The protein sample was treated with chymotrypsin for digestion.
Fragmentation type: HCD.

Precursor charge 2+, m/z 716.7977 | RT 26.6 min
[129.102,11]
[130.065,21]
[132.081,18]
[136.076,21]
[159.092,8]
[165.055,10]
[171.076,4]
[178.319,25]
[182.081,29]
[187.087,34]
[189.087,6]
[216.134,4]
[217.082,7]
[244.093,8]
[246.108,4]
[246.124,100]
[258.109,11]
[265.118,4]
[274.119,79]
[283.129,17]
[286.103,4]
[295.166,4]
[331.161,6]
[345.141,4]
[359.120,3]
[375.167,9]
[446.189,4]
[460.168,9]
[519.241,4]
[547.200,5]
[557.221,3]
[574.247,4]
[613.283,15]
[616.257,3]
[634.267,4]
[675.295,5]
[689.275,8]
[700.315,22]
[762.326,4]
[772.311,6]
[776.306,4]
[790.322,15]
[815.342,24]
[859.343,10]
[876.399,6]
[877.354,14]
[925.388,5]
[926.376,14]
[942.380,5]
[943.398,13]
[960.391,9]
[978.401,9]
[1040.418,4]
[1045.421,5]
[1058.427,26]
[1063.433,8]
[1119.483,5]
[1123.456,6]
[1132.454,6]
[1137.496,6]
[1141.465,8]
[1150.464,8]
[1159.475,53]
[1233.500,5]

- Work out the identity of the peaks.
  182.081 y(1) | 283.129 y(2) | 613.283 y(5) | 700.315 y(6) | 815.342 y(7) | 943.398 y(8) | 1058.427 y(9) | 1159.475 y(10) | 274.119 b(2) | 375.167 b(3) | 1063.433 b(9) | 1150.464 b(10) | 265.118 y(2)-H2O | 925.388 y(8)-H2O | 926.376 y(8)-NH3 | 1040.418 y(9)-H2O | 1141.465 y(10)-H2O | 1045.421 b(9)-H2O | 1132.454 b(10)-H2O | 1233.500 b(11)-H2O | 246.124 a(2) | 171.076 int. ST-H2O | 189.087 int. ST | 216.134 int. SK | 217.082 int. TD | 244.093 int. DQ | 331.161 int. DSK | 345.141 int. TDQ | 359.120 int. DQD | 446.189 int. DSKD | 460.168 int. TDQD | 136.076 immonium Y | 159.092 immonium W

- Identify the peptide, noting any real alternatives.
  * SWTDQDSKDSTY 0.99

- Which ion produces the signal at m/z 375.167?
  Ion b(3) is the peak at m/z 375.167: the first 3 residues (SWT), charge 1+.

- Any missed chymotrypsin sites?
  Number missed: 1, directly after W2.